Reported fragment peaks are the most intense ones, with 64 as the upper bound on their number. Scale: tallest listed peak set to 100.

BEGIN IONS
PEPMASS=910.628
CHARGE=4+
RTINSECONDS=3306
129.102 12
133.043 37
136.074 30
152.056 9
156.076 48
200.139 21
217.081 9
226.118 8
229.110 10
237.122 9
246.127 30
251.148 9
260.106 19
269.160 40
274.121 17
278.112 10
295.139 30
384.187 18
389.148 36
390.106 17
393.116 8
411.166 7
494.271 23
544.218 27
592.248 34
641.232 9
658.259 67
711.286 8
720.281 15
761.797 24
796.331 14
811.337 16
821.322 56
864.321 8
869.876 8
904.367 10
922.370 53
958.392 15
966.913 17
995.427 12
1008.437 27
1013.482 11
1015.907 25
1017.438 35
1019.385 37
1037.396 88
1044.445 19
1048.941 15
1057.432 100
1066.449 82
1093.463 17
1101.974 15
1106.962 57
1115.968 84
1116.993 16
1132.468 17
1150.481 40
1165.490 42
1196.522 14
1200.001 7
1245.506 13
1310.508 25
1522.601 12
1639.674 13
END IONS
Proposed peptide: AKS[Phospho]PQPPVEEEDEHFDDTVVC[Carbamidomethyl]LDTYNC[Carbamidomethyl]DLH
Est. probability: 99%
Runners-up: n/a
Calculated mass: 3638.4855 Da | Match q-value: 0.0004 | Protein's organism: Homo sapiens | Neutral mass: 3638.483 Da | Specificity: one end was not made by the enzyme | Residues the ladder does not order: A1-K2, S3-Q5, P6-D16
Peaks accounted for: [(133.043, "immonium C(cam)"), (136.074, "immonium Y"), (156.076, "y1"), (200.139, "b2"), (217.081, "internal DT"), (226.118, "internal PQ"), (246.127, "internal C[Carbamidomethyl]L-28"), (251.148, "y2-18"), (260.106, "internal VC[Carbamidomethyl]"), (269.160, "y2"), (274.121, "internal C[Carbamidomethyl]L"), (278.112, "internal YN"), (384.187, "y3"), (389.148, "internal C[Carbamidomethyl]LD"), (390.106, "internal NC[Carbamidomethyl]D"), (393.116, "internal S[Phospho]PQ"), (411.166, "y6^2+"), (494.271, "b5-98"), (544.218, "y4"), (592.248, "b5"), (641.232, "y5-17"), (658.259, "y5"), (711.286, "b18^3+"), (821.322, "y6"), (904.367, "y7-18"), (922.370, "y7"), (958.392, "b16^2+"), (966.913, "b17-98^2+"), (1015.907, "b17^2+"), (1017.438, "b18-98^2+"), (1019.385, "y8-18"), (1037.396, "y8"), (1057.432, "b18-18^2+"), (1106.962, "b19-18^2+"), (1115.968, "b19^2+"), (1132.468, "y9-18"), (1150.481, "y9"), (1165.490, "b20^2+"), (1196.522, "b21-98^2+"), (1245.506, "b21^2+"), (1310.508, "y10")]

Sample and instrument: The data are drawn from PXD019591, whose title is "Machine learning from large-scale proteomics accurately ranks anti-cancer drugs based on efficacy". Species: Homo sapiens. Experimental condition: material: cancer cell line. Proteins were proteolysed with trypsin. Instrument for these spectra: Q Exactive Plus.